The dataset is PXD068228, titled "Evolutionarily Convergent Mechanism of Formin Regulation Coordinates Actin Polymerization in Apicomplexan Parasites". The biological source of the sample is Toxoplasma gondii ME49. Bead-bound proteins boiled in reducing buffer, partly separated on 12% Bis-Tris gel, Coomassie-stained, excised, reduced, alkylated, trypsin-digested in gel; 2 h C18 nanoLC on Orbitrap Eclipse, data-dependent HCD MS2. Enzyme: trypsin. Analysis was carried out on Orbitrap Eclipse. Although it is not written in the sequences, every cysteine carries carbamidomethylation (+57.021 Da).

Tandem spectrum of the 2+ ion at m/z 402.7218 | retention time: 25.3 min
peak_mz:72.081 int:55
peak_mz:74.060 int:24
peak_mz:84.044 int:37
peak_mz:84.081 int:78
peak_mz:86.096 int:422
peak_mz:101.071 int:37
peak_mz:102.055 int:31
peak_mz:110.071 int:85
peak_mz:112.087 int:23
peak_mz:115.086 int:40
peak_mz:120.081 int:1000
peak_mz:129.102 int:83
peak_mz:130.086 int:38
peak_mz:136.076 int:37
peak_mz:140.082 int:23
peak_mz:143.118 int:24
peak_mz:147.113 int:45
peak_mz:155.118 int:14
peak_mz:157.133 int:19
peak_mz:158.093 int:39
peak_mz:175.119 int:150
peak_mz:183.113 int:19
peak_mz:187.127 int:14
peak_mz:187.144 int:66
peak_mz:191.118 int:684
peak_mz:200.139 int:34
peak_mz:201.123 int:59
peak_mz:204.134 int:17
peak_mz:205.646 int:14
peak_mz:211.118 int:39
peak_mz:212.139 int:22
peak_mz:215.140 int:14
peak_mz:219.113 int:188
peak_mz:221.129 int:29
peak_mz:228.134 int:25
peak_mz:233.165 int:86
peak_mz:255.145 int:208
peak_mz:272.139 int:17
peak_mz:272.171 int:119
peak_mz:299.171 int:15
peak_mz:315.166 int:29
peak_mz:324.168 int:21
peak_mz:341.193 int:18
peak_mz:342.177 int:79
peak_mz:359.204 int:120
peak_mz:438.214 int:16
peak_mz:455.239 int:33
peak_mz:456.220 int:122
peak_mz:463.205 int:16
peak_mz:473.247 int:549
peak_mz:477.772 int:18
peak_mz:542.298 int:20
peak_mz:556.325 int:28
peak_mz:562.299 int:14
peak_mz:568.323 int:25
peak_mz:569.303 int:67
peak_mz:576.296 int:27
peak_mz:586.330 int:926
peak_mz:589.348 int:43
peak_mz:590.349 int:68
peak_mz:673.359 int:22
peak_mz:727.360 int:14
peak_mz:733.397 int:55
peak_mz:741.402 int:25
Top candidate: AFLNSPR
Certainty: 99%
Modified residues: none
Error: +0.1 ppm
Intensity explained: 78%
Cleavages seen: 6 of 6
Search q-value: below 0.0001
Protein match: Translation initiation factor eIF2B subunit epsilon (TGME49_274190, A0A125YWB2)
Peak assignments:
* 86.096 = imm(L/I)
* 112.087 = imm(R-17)
* 120.081 = imm(F)
* 158.093 = y1-17
* 175.119 = y1
* 191.118 = a2
* 200.139 = int LN-28
* 219.113 = b2
* 228.134 = int LN
* 255.145 = y2-17
* 272.171 = y2
* 315.166 = int LNS
* 341.193 = y3-18
* 342.177 = y3-17
* 359.204 = y3
* 455.239 = y4-18
* 456.220 = y4-17
* 473.247 = y4
* 568.323 = y5-18
* 569.303 = y5-17
* 586.330 = y5
* 733.397 = y6